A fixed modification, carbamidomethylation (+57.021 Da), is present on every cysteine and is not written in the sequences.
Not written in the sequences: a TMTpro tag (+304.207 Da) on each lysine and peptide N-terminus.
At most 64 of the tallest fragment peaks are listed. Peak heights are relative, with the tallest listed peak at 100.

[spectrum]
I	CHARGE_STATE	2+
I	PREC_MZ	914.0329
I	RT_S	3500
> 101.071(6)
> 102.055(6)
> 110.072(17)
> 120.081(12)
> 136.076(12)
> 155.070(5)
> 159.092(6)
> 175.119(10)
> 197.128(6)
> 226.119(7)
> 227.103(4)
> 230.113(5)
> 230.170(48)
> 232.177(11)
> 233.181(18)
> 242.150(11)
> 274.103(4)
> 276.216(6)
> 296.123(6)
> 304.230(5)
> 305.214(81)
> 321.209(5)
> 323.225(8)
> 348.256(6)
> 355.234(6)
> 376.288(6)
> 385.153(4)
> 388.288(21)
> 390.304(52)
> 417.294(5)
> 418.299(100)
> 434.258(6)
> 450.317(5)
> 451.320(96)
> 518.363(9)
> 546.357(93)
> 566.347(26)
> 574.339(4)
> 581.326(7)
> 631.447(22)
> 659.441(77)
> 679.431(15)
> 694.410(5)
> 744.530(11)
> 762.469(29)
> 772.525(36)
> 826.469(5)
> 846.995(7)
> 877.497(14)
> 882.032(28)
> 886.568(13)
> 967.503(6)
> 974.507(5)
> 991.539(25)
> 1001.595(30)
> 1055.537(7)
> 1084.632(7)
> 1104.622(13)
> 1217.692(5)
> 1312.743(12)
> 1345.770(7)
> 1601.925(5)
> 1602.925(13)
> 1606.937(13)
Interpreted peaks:
451.320: y1
566.347: y2
679.431: y3
826.469: y4
1055.537: y6
418.299: b1
546.357: b2
659.441: b3
772.525: b4
886.568: b5
1001.595: b6
762.469: y4-CH4SO
877.497: y5-CH4SO
991.539: y6-CH4SO
1104.622: y7-CH4SO
1345.770: y9-CH4SO
1084.632: b7-CH4SO
1312.743: b9-CH4SO
390.304: a1
518.363: a2
631.447: a3
744.530: a4
882.032: parent-CH4SO++
242.150: int QL
355.234: int QLI
101.071: immonium Q
305.214: intact tag
Sequence: IQLINN[Deamidated]M[Oxidation]LDK, 0.99
Modifications: deamidation on N6 and oxidation on M7; Monoisotopic mass: 1826.0469 Da; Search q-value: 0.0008; Species: Homo sapiens; Neutral mass: 1826.051 Da

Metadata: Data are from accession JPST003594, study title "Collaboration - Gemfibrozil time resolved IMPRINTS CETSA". In terms of species, the sample is from Homo sapiens. Sample conditions: strain: PC3; fraction: 18. Digestion protease: trypsin. Spectra were recorded on Q Exactive using HCD fragmentation.